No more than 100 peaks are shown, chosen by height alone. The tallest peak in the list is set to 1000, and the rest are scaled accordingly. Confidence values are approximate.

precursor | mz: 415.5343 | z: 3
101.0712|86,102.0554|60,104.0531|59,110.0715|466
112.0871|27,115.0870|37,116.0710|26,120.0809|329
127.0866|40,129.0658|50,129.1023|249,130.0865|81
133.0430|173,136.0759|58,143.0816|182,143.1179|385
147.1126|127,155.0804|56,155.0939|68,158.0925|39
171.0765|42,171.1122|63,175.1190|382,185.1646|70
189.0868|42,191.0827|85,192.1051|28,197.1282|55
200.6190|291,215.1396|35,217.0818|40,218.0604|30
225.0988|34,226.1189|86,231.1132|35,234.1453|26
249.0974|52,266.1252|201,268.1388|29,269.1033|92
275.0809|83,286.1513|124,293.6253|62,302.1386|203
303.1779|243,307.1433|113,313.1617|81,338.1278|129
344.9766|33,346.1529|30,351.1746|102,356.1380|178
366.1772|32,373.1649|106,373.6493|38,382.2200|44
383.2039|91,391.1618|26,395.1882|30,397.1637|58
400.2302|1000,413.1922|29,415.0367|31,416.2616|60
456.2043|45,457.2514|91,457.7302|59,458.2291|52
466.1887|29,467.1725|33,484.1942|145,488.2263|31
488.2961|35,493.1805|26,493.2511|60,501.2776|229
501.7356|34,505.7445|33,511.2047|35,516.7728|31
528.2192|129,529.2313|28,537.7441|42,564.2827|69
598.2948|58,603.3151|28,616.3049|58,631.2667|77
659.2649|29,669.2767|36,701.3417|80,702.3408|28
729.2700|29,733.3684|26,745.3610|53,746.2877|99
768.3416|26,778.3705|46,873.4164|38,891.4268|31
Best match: GLC[Carbamidomethyl]GGVHASVC[Carbamidomethyl]K (99%)
Modified residues: carbamidomethylation on C3 and carbamidomethylation on C11; Chemical formula: C50H85N17O16S2; Calculated monoisotopic mass: 1243.5802 Da; Bond coverage: 7 of 11; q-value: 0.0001; Protein: ATP synthase subunit gamma (DPMN_016351, A0A9D4N9K0); Residues: 95-106; Order taken from the database: G1-L2, G4-V6, S9-V10
Explained peaks: imm(H) at 110.0715; a2 at 143.1179; y1-H2O at 129.1023; imm(C(cam)) at 133.0430; y1 at 147.1126; y2 at 307.1433; y6²⁺ at 351.1746; y1-NH3 at 130.0865; y6 at 701.3417; y5 at 564.2827; b2 at 171.1122; y4 at 493.2511; y9²⁺ at 457.7302; y9²⁺ iso1 at 458.2291; y10²⁺ at 537.7441; y10-NH3²⁺ at 529.2313; y6 iso1 at 702.3408

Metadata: Source species: Dreissena rostriformis bugensis. Recorded for this sample: material: digestive gland. The peptides come from proteins digested with trypsin. Acquisition instrument: Q Exactive HF-X.